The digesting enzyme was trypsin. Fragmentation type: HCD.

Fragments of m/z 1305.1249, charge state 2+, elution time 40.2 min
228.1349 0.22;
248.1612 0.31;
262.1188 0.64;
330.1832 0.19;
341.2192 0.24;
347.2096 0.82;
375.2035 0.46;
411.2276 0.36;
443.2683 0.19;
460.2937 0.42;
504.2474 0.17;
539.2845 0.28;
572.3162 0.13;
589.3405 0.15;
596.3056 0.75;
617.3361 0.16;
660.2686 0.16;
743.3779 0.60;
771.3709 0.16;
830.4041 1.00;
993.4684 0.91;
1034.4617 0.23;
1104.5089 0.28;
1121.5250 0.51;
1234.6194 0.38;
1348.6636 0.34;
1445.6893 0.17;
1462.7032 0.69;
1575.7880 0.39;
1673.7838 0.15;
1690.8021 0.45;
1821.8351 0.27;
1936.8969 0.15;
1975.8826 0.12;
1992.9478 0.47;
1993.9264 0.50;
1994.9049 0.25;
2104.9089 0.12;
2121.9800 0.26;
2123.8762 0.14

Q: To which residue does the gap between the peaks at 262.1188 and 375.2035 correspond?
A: Spacing 113.0847 -> leucine or isoleucine (L/I), residue mass 113.0841.

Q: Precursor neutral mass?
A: 2608.235 Da, found by subtracting 1.00728 from the m/z and multiplying the difference by 2.

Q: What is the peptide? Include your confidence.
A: FGGLLEGNMDINNLQYSFGGAYTK
P(correct): 99%

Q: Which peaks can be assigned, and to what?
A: 228.13 -> int IN | 248.16 -> y2 | 262.12 -> b3 | 341.22 -> int GGLL | 347.21 -> a4 | 375.20 -> b4 | 411.23 -> y3 | 539.28 -> y5 | 589.34 -> a6 | 596.31 -> y6 | 617.34 -> b6 | 743.38 -> y7 | 771.37 -> b8-NH3 | 830.40 -> y8 | 993.47 -> y9 | 1034.46 -> b10 | 1104.51 -> y10-NH3 | 1121.53 -> y10 | 1234.62 -> y11 | 1348.66 -> y12 | 1445.69 -> y13-NH3 | 1462.70 -> y13 | 1575.79 -> y14 | 1673.78 -> y15-NH3 | 1690.80 -> y15 | 1821.84 -> y16 | 1975.88 -> y18-NH3 | 1992.95 -> y18 | 2104.91 -> y19-NH3 | 2121.98 -> y19